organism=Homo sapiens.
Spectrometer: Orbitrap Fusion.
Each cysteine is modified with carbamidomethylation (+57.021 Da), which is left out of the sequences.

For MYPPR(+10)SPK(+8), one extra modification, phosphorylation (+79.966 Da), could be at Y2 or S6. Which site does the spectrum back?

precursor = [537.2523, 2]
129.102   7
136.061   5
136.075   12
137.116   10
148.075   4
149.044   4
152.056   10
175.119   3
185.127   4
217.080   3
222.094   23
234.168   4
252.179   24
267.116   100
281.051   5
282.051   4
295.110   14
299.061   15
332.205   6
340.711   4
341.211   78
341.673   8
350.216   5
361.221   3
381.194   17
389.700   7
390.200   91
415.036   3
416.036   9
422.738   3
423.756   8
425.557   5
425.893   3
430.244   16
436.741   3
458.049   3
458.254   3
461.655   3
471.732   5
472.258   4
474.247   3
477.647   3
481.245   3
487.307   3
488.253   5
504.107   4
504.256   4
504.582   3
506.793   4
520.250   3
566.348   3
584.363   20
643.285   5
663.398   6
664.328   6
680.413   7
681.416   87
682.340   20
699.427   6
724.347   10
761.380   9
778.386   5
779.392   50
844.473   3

Compatible with y(6)^2+ at 390.200, y(5) at 682.340 and y(6) at 779.392: S6. Not compatible: Y2. The modified residue is S6: MYPPR(+10)S(ph)PK(+8).

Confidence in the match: very high
Ion assignments: Y immonium = 136.075; y(1)-H2O = 137.116; y(2)-H2O = 234.168; y(2) = 252.179; a(2) = 267.116; b(2) = 295.110; y(6)-H3PO4^2+ = 341.211; y(5)^2+ = 341.673; int. PPR(+10) = 361.221; y(6)-H2O^2+ = 381.194; y(6)^2+ = 390.200; y(7)-H3PO4^2+ = 422.738; y(7)^2+ = 471.732; y(4)-H3PO4 = 487.307; y(5)-H3PO4 = 584.363; y(5)-H2O = 664.328; y(6)-H3PO4 = 681.416; y(5) = 682.340; b(6)-H3PO4 = 724.347; y(6)-H2O = 761.380; y(6) = 779.392; y(7)-H3PO4 = 844.473